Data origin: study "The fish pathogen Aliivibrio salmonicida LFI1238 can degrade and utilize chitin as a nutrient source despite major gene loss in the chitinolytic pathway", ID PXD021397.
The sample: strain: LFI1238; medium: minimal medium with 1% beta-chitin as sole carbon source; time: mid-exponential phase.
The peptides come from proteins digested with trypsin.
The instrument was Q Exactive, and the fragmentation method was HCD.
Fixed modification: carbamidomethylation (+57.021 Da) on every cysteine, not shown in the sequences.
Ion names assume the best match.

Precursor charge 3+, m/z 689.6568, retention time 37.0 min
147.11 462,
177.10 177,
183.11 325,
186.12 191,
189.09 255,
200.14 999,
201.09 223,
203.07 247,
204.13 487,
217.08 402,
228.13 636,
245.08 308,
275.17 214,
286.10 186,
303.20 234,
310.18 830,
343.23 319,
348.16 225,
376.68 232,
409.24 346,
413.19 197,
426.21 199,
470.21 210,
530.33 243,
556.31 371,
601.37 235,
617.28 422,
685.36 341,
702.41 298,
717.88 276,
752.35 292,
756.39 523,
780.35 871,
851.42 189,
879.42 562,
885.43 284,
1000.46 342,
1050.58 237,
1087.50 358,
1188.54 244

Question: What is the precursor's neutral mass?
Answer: 2065.949 Da, from (m/z − 1.00728) × 3.

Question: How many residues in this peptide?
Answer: 18 residues in total.

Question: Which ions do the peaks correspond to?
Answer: {"147.11": "y1", "310.18": "y2", "409.24": "y3", "556.31": "y4", "685.36": "y5", "756.39": "y6", "885.43": "y7", "1000.46": "y8", "1087.50": "y9", "1188.54": "y10", "413.19": "b4", "470.21": "b5", "617.28": "b6", "780.35": "b7", "879.42": "b8", "177.10": "a2", "752.35": "a7", "851.42": "a8", "189.09": "internal TS", "201.09": "internal EA", "203.07": "internal SD", "217.08": "internal DE-CO", "245.08": "internal DE", "348.16": "internal AEF"}

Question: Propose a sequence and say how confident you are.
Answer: GFAHGFYVTSDEAEFVYK 0.99
Further peaks fit a co-eluting peptide: NLMSSMGKGDEVLTAGGLVGK, charge 3, m/z 688.69; its peaks: y2 204.13, b2 228.13, y3 303.20, y6 530.33, y7 601.37, y8 702.41